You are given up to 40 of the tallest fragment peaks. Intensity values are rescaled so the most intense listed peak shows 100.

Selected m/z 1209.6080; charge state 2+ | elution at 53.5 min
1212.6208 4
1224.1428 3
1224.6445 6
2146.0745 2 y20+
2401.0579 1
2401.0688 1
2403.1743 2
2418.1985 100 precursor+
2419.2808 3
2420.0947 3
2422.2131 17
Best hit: NASPHIAEGNGVGTMLMLSSYIR [60%]
Precursor neutral mass: 2417.201 Da

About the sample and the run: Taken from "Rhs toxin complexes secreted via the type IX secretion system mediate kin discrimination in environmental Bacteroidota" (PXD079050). The sample is from Chryseobacterium nematophagum. Experimental condition: material: culture supernatant (secreted proteins); time: overnight culture; extract: TCA precipitation. The proteins underwent trypsin digestion. Spectra from timsTOF HT.